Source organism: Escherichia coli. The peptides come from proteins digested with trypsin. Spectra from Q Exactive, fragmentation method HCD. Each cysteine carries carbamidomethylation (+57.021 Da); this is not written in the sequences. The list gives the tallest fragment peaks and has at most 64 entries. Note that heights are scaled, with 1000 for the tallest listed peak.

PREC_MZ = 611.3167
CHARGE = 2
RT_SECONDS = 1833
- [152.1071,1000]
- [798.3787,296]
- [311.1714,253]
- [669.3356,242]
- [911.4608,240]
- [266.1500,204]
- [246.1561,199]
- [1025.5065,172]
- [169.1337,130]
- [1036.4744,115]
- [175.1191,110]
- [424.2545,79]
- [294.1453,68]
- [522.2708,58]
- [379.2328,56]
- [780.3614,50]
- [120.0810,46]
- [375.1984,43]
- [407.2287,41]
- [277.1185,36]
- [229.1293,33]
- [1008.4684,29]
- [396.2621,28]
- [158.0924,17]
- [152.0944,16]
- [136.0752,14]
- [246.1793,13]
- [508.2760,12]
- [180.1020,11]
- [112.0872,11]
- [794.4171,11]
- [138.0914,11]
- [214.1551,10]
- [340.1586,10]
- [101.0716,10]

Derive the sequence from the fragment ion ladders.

Neutral precursor mass: 1220.619 Da, from m/z 611.3167 at charge 2+.

y series (read from the C-terminus; start 19.018, water plus a proton):
y1 175.1191: +156.1013 = R
y2 246.1561: +71.0370 = A
y3 375.1984: +129.0423 = E
y4 522.2708: +147.0724 = F
y5 669.3356: +147.0648 = F
y6 798.3787: +129.0431 = E
y7 911.4608: +113.0821 = L/I
y8 1025.5065: +114.0457 = N
Delta (MH+ - last y): 196.12 = a gap that fits P + V (order open)

b series read N-terminus first; origin at a proton (1.007):
b? 311.1714: +310.1641 = a gap, left open
b? 424.2545: +113.0831 = L/I

Combined: <gap 196.12>NLEFFEAR. These steps give only the mass of each gap. I and L are not distinguished.

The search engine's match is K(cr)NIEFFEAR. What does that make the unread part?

K(cr) weighs 196.121, for the gap of 196.12.
The whole peptide comes to 1220.619 Da, against 1220.619 measured.

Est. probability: 99%
Peak annotations:
| m/z | ion |
|---|---|
| 175.12 | y1 |
| 246.16 | y2 |
| 375.20 | y3 |
| 522.27 | y4 |
| 669.34 | y5 |
| 798.38 | y6 |
| 911.46 | y7 |
| 1025.51 | y8 |
| 311.17 | b2 |
| 424.25 | b3 |
| 158.09 | y1-NH3 |
| 229.13 | y2-NH3 |
| 780.36 | y6-H2O |
| 294.15 | b2-NH3 |
| 407.23 | b3-NH3 |
| 169.13 | a1 |
| 396.26 | a3 |
| 277.12 | internal EF |
| 112.09 | Imm-R-NH3 |
| 120.08 | Imm-F |